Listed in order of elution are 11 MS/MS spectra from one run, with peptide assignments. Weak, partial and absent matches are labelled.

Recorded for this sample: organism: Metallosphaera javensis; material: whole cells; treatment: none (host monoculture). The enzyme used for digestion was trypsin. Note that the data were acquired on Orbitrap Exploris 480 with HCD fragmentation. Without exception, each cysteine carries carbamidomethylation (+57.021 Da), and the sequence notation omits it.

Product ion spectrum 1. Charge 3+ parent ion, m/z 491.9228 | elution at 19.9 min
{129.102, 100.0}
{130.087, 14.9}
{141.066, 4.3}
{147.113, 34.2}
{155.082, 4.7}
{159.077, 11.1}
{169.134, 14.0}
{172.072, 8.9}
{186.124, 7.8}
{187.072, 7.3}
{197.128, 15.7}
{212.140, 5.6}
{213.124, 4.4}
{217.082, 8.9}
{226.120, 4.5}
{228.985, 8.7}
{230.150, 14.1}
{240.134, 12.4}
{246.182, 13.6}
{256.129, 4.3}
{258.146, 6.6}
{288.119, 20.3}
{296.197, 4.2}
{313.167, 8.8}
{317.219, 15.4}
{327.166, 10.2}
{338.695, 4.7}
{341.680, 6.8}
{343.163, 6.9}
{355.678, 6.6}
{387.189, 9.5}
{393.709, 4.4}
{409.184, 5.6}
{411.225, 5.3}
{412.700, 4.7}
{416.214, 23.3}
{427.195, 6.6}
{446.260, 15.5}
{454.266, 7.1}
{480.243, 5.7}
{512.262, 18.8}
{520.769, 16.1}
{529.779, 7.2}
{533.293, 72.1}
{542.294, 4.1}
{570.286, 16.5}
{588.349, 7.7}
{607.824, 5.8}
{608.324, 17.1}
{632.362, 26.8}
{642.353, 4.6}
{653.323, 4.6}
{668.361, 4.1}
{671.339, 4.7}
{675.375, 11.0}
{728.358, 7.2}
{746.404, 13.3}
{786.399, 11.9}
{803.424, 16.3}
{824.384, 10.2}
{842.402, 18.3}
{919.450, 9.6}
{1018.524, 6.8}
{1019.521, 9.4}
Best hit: TKGEPGTGNVSEAVK
ID confidence: very high, 99%
Labelled peaks:
- y1, 147.113
- y2, 246.182
- y3, 317.219
- y4, 446.260
- y5, 533.293
- y6, 632.362
- y7, 746.404
- y8, 803.424
- y11 2+, 529.779
- b2, 230.150
- b4, 416.214
- b6, 570.286
- b7, 671.339
- b8, 728.358
- b9, 842.402
- y1-H2O, 129.102
- y1-NH3, 130.087
- y5-H2O 2+, 258.146
- y8-NH3, 786.399
- y11-H2O 2+, 520.769
- b2-H2O, 212.140
- b2-NH3, 213.124
- b7-H2O, 653.323
- b7-H2O 2+, 327.166
- b8-H2O 2+, 355.678
- b9-H2O, 824.384
- b9-H2O 2+, 412.700
- a6, 542.294
- internal GT-H2O, 141.066
- internal PG, 155.082
- internal GT, 159.077
- internal GN, 172.072
- internal KG, 186.124
- internal GE, 187.072
- internal SE, 217.082
- internal PGT, 256.129
- internal SEA, 288.119
- internal VSEA, 387.189
- internal PGTGN, 427.195

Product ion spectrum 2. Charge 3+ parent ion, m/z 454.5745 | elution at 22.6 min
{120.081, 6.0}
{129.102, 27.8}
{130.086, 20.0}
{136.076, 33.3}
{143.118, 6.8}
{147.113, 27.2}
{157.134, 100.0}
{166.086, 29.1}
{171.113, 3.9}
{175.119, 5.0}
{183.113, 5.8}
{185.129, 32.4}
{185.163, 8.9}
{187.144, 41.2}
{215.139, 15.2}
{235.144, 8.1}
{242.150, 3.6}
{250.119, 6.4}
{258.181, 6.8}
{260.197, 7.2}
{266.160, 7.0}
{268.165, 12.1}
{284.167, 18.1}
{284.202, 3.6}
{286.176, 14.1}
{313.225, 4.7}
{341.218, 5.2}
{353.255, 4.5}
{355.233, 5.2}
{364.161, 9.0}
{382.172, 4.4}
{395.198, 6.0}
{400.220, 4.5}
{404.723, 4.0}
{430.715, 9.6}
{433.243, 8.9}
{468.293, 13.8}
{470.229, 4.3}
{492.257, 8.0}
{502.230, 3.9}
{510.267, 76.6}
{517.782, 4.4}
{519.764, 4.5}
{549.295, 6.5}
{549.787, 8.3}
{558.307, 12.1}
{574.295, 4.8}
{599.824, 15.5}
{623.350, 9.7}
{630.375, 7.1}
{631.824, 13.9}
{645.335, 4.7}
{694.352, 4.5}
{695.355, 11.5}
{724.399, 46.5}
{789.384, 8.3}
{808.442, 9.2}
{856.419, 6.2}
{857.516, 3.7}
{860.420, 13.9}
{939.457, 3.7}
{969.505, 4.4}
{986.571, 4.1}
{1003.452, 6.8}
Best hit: VM(ox)EEVNREVLK
ID confidence: high, 90%
Labelled peaks:
- y1, 147.113
- y2, 260.197
- y7, 857.516
- y8, 986.571
- y9 2+, 558.307
- y10 2+, 631.824
- b8, 1003.452
- b8 2+, 502.230
- y1-H2O, 129.102
- y1-NH3, 130.086
- y10-CH4SO 2+, 599.824
- b2-CH4SO, 183.113
- b8-CH4SO, 939.457
- parent-CH4SO 3+, 433.243

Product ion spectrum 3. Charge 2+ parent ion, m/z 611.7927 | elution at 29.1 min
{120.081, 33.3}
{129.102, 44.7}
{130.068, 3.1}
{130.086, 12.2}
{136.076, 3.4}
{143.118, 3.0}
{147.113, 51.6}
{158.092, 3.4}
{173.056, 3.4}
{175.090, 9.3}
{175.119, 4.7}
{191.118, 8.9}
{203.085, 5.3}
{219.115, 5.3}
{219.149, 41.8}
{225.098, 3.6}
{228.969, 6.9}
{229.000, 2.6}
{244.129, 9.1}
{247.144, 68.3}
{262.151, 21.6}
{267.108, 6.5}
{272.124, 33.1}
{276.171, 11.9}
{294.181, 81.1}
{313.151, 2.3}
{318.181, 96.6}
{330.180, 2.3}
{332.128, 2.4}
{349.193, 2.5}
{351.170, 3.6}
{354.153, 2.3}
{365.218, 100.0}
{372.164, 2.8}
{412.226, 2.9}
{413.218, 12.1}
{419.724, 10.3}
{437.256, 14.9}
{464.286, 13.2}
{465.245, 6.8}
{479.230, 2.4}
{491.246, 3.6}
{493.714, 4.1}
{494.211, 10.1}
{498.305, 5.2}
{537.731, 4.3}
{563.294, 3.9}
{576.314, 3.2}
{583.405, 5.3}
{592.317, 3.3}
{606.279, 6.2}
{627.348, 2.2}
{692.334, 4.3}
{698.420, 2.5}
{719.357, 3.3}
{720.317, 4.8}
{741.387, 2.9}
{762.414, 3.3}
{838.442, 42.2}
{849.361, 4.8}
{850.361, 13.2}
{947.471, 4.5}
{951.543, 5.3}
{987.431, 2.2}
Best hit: MAEEGIIQGM(ox)K
ID confidence: high, 90%
Labelled peaks:
- y1, 147.113
- y3, 351.170
- y4, 479.230
- y5, 592.317
- y7, 762.414
- b2, 203.085
- b3, 332.128
- y1-H2O, 129.102
- y1-NH3, 130.086
- y7-CH4SO, 698.420
- a2, 175.090

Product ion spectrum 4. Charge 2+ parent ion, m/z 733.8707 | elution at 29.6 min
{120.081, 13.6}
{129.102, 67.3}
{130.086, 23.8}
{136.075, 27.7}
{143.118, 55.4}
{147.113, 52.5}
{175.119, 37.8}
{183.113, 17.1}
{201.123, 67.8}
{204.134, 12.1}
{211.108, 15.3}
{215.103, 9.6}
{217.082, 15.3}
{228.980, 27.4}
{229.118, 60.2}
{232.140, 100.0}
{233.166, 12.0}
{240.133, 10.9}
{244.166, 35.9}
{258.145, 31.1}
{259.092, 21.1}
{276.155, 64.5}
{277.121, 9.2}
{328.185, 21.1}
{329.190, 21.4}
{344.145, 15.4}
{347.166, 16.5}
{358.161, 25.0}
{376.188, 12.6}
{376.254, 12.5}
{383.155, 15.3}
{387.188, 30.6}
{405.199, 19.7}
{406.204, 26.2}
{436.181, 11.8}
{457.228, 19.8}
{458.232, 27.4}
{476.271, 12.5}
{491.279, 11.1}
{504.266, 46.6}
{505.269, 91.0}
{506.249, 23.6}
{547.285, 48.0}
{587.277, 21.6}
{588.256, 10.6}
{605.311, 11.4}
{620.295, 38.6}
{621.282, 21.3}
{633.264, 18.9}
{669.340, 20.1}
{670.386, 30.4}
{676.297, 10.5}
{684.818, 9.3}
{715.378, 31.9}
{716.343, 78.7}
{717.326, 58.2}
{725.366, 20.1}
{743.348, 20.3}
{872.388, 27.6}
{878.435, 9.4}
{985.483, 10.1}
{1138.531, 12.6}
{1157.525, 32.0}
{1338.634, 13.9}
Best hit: no peptide assigned

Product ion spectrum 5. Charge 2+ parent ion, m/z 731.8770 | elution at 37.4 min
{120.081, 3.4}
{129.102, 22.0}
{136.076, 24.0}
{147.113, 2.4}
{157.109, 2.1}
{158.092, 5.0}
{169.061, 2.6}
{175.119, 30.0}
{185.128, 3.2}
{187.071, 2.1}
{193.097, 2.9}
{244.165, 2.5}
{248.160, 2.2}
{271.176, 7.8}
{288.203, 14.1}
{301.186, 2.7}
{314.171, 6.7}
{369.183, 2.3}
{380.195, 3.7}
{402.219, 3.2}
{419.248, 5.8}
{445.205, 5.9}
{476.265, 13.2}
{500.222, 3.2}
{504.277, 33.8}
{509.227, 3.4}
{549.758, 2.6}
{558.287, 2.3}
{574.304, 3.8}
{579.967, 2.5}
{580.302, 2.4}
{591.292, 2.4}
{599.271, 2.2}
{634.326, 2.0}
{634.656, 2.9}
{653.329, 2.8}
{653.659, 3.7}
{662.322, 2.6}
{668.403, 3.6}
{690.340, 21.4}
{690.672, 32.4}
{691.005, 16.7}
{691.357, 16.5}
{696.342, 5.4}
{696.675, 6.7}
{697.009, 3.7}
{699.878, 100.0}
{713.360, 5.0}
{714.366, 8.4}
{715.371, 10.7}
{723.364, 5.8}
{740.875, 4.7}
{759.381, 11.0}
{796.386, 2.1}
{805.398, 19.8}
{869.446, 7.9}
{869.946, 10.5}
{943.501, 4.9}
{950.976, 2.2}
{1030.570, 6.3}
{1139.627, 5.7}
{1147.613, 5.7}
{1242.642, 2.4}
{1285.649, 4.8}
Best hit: RM(ox)EPIAEIAFNR
ID confidence: high, 90%
Labelled peaks:
- y1, 175.119
- y9, 1030.570
- y10 2+, 580.302
- b6, 714.366
- y1-H2O, 157.109
- y1-NH3, 158.092
- y11-CH4SO, 1242.642
- b6-H2O, 696.342
- parent-CH4SO 2+, 699.878
- parent-NH3 2+, 723.364
- imm F, 120.081

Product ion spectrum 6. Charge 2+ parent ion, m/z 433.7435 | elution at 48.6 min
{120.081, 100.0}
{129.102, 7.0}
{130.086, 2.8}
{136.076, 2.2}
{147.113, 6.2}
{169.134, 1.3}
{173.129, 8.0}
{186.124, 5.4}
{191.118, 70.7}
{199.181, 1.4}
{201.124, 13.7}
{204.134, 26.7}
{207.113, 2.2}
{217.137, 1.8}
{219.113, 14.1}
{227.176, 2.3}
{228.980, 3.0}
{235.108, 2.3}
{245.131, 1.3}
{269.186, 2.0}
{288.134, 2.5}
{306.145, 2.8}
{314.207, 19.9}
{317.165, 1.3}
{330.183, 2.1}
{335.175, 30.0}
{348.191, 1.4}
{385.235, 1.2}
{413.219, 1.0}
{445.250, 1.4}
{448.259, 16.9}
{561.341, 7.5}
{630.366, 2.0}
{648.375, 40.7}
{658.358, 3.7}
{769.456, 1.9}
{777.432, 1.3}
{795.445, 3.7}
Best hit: AFSLLMGK
ID confidence: very high, 99%
Labelled peaks:
- y1, 147.113
- y2, 204.134
- y3, 335.175
- y4, 448.259
- y5, 561.341
- y6, 648.375
- y7, 795.445
- b2, 219.113
- b3, 306.145
- y1-H2O, 129.102
- y1-NH3, 130.086
- y2-H2O, 186.124
- y3-H2O, 317.165
- y6-H2O, 630.366
- y7-H2O, 777.432
- b3-H2O, 288.134
- a2, 191.118
- internal SL-CO, 173.129
- internal LL-CO, 199.181
- internal SL, 201.124
- internal FS-CO, 207.113
- internal LM-CO, 217.137
- internal LL, 227.176
- internal FS, 235.108
- internal LM, 245.131
- internal SLL, 314.207
- internal FSL-H2O, 330.183
- internal FSL, 348.191
- internal SLLM, 445.250
- imm F, 120.081

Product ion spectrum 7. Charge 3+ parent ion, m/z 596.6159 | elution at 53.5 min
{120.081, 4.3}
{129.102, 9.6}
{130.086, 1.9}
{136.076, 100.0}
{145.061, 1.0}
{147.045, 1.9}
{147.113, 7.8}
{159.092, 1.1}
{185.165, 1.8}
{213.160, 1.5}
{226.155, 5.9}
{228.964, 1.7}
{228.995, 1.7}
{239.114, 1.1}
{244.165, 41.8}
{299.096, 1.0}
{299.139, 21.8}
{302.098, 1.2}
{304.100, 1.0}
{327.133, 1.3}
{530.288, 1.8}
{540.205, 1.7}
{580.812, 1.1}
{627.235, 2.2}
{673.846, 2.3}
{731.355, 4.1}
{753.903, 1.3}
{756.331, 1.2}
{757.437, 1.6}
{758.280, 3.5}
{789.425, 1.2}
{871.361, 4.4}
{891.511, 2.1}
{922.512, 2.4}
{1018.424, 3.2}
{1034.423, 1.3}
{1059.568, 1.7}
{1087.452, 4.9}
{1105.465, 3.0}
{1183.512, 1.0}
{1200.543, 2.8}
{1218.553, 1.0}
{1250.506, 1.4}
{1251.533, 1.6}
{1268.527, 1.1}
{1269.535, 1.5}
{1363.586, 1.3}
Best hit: YYDGETHSMLFSIPK
ID confidence: very high, 99%
Labelled peaks:
- y1, 147.113
- y2, 244.165
- y8, 922.512
- y9, 1059.568
- y9 2+, 530.288
- y10 2+, 580.812
- y12 2+, 673.846
- y13 2+, 731.355
- b2, 327.133
- y1-H2O, 129.102
- y1-NH3, 130.086
- y2-H2O, 226.155
- a2, 299.139
- internal TH, 239.114
- internal DGE, 302.098
- imm F, 120.081
- imm Y, 136.076

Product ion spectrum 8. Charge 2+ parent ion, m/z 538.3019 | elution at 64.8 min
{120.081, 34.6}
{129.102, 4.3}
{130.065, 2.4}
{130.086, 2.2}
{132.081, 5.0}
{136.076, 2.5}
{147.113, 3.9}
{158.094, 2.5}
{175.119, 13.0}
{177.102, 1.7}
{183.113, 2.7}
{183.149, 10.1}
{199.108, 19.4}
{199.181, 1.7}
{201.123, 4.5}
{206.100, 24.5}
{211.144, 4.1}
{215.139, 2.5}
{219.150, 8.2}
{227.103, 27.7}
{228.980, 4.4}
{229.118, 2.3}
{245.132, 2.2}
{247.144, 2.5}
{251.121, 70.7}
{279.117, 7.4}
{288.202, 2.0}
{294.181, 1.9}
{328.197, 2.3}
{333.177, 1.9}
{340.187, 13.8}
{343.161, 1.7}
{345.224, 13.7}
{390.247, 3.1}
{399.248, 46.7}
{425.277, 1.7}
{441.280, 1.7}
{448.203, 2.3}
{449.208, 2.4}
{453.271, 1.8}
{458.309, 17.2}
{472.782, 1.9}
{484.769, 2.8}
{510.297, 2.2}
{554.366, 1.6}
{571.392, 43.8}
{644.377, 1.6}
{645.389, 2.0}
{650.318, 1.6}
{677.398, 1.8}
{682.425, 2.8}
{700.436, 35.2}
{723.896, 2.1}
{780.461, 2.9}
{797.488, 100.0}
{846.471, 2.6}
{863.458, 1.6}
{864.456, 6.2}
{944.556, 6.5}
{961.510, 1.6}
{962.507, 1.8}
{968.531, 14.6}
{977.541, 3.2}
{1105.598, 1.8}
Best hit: MFPELLGIR
ID confidence: very high, 99%
Labelled peaks:
- y1, 175.119
- y2, 288.202
- y3, 345.224
- y4, 458.309
- y5, 571.392
- y6, 700.436
- y7, 797.488
- y7 2+, 399.248
- y8, 944.556
- y8 2+, 472.782
- b2, 279.117
- y1-NH3, 158.094
- y3-NH3, 328.197
- y4-NH3, 441.280
- y5-NH3, 554.366
- y6-H2O, 682.425
- y7-NH3, 780.461
- a2, 251.121
- internal PE-CO, 199.108
- internal PE, 227.103
- internal PEL, 340.187
- internal PELL, 453.271
- imm F, 120.081

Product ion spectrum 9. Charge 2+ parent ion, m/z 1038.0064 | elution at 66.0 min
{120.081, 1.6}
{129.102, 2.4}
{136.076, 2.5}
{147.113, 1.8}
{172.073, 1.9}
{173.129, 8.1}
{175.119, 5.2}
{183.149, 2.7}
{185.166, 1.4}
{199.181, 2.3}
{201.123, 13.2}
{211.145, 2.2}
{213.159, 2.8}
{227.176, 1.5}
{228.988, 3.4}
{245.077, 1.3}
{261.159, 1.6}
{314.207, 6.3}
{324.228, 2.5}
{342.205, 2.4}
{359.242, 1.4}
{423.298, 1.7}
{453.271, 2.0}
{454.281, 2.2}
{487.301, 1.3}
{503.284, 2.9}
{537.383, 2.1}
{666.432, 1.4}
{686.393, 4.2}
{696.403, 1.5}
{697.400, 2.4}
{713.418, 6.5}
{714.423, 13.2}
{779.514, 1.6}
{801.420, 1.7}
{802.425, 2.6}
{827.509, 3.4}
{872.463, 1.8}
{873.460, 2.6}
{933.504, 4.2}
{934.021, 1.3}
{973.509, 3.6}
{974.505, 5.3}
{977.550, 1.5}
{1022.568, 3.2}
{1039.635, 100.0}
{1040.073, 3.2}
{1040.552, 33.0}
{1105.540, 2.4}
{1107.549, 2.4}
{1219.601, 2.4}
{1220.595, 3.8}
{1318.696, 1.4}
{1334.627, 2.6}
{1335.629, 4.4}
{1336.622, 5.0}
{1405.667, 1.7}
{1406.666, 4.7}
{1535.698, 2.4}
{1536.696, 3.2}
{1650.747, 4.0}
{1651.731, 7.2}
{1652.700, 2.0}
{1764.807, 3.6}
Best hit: TVLLDEADNMTADAQQALR
ID confidence: high, 90%
Labelled peaks:
- y1, 175.119
- y3, 359.242
- y4, 487.301
- y6, 686.393
- y7, 801.420
- y8, 872.463
- y9, 973.509
- b2, 201.123
- b3, 314.207
- a2, 173.129

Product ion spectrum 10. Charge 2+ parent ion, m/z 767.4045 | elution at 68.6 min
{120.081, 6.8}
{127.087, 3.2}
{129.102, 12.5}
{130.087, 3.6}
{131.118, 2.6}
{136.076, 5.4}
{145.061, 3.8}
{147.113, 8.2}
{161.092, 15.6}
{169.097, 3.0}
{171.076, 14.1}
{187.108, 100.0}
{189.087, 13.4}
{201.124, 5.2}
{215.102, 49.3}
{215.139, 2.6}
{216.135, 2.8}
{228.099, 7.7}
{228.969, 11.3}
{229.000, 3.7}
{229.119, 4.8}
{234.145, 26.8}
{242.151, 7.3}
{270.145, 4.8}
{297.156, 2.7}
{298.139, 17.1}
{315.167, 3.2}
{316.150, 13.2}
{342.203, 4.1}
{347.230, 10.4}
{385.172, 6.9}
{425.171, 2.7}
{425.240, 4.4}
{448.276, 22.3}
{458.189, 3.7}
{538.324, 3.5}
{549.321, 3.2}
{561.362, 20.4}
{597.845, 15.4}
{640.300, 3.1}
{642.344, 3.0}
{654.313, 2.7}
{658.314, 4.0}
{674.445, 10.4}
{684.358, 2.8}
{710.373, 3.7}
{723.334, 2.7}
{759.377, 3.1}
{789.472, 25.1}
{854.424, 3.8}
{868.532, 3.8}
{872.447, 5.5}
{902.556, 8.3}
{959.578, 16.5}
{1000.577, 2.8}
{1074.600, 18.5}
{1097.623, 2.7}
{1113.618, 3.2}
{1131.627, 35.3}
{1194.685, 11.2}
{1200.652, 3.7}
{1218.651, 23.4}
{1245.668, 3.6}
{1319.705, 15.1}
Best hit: DVTSGDGIDILTISK
ID confidence: very high, 99%
Labelled peaks:
- y1, 147.113
- y2, 234.145
- y3, 347.230
- y4, 448.276
- y5, 561.362
- y6, 674.445
- y7, 789.472
- y8, 902.556
- y9, 959.578
- y10, 1074.600
- y11, 1131.627
- y12, 1218.651
- y13, 1319.705
- b2, 215.102
- b3, 316.150
- y1-H2O, 129.102
- y1-NH3, 130.087
- y2-H2O, 216.135
- y11-H2O, 1113.618
- y12-H2O, 1200.652
- b3-H2O, 298.139
- b4-H2O, 385.172
- a2, 187.108
- internal SG, 145.061
- internal TS-CO, 161.092
- internal TS-H2O, 171.076
- internal TS, 189.087
- internal VT, 201.124
- internal LT, 215.139
- internal ID, 229.119
- internal IDI, 342.203

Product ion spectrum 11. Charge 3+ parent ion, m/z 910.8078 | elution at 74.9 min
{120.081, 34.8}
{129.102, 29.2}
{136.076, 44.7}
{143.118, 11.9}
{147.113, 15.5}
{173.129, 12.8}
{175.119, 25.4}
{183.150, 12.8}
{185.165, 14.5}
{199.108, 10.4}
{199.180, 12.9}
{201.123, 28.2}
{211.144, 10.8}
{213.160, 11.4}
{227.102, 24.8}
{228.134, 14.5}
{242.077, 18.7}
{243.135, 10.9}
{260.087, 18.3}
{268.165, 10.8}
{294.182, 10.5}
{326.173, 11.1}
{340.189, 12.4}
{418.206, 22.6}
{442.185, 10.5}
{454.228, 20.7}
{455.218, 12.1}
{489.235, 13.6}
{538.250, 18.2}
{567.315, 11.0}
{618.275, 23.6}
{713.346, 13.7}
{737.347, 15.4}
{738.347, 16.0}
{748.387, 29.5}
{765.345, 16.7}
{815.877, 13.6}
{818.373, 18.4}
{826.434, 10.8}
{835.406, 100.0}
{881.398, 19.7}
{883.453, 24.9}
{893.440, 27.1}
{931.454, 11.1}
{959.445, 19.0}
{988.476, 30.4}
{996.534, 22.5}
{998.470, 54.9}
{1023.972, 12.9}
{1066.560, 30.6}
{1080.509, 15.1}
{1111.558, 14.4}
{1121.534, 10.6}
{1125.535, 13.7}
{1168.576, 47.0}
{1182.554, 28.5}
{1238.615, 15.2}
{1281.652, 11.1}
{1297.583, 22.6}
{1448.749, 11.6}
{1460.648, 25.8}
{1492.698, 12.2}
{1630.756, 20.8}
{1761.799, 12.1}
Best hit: IAAEEAQLGLPEINLGIYPGYGGTQR
ID confidence: high, 90%
Labelled peaks:
- y1, 175.119
- y7, 738.347
- y8, 835.406
- y8 2+, 418.206
- y9, 998.470
- y10, 1111.558
- y11, 1168.576
- y12, 1281.652
- b7, 713.346
- b8, 826.434
- b9, 883.453
- b10, 996.534
- y8-NH3, 818.373
- internal GLP, 268.165
- internal LPE, 340.189
- internal PEIN, 454.228
- internal PEINL, 567.315
- imm Y, 136.076